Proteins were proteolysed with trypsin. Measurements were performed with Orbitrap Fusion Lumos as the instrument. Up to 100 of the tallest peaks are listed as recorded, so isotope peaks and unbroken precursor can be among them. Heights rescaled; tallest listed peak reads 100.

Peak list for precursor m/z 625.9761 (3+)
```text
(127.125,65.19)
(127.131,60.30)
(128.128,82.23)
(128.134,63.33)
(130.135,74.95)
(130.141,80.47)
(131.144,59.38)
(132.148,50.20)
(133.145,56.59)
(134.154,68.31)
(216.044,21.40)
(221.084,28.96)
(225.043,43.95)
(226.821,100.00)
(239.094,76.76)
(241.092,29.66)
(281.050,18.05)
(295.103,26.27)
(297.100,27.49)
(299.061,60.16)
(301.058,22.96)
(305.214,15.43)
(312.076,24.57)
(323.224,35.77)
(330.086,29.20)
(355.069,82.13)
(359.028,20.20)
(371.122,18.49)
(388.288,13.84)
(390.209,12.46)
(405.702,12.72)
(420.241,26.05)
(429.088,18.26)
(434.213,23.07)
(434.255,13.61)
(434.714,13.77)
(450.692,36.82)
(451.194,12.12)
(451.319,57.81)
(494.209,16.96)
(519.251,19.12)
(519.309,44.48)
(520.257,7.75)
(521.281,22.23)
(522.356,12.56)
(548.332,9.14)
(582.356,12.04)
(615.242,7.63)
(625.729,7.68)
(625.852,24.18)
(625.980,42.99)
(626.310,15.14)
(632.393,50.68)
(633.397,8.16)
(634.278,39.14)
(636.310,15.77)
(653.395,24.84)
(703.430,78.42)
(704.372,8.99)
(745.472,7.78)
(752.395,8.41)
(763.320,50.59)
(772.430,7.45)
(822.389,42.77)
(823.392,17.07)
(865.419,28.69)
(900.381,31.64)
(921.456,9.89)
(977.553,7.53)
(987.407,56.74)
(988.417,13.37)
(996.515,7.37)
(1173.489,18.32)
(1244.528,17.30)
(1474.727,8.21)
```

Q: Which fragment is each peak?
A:
y3	390.209
y4	519.251
y5	634.278
y6	763.320
y7	900.381
y7++	450.692
y8	987.407
y8++	494.209
y9	1173.489
y10	1244.528
b1	420.241
b2	519.309
b3	632.393
b4	703.430
parent+++	625.980
intact tag	305.214
reporter	127.125
reporter	127.131
reporter	128.128
reporter	128.134
reporter	130.135
reporter	130.141
reporter	131.144
reporter	132.148
reporter	133.145
reporter	134.154
y7++ iso1	451.194
y4 iso1	520.257
parent+++ iso1	626.310
b3 iso1	633.397
y8 iso1	988.417

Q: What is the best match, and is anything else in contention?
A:
#1 [+304.2071]-DVLAWSHEDESQR 0.99

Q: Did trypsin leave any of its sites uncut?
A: None.

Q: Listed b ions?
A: b1, b2, b3 and b4.

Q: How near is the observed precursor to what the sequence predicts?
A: Since the calculated m/z is 625.9767, the error works out to -1.0 ppm.